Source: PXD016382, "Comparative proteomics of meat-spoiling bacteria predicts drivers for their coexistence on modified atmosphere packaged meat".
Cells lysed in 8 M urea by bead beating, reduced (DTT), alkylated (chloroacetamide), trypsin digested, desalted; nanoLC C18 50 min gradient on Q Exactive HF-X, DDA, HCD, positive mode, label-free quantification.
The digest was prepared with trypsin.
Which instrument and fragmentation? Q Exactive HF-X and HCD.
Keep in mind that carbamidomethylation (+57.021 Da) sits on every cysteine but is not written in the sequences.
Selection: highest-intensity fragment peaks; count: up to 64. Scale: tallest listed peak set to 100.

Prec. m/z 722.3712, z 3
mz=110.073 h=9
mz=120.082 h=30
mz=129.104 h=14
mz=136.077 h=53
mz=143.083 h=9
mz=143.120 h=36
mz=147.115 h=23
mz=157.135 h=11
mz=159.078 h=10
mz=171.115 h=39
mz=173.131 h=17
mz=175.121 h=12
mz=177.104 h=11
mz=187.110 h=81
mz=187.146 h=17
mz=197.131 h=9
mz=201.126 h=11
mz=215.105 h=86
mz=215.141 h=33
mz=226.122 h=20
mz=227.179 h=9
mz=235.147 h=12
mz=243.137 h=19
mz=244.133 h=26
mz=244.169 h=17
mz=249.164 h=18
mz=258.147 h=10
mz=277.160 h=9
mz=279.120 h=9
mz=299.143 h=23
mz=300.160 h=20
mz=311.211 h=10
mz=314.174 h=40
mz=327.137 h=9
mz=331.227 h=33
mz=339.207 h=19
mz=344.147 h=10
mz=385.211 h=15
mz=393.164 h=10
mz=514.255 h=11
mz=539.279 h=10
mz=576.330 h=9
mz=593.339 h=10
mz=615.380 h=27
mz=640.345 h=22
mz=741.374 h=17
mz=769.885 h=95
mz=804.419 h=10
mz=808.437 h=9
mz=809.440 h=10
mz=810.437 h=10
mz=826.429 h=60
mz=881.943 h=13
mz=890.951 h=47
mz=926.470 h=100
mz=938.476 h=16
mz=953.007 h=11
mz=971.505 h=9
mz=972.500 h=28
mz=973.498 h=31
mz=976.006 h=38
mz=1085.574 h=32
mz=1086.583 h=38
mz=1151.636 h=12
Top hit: DVVAELGSDESYLLEVDRR
Confidence: highly likely, 90%
Alternative assignments: none
Modifications: none
Molecular formula: C92H149N25O35
Precursor error: +12.4 ppm
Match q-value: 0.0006
Observed mass: 2164.092 Da
Fragment ions: immonium Y 136.077; int(VA-CO) 143.120; int(VA) 171.115; y1 175.121; a2 187.110; b2 215.105; int(EL-CO) 215.141; int(LL) 227.179; int(EL) 243.137; int(YL-CO) 249.164; int(LGS) 258.147; int(YL) 277.160; int(VAE) 300.160; b3 314.174; y2 331.227; int(EVD) 344.147; b4 385.211; b5 514.255; y10++ 640.345; y12++ 741.374; y13++ 769.885; y14++ 826.429; y15-H2O++ 881.943; y15++ 890.951; y16++ 926.470; y17++ 976.006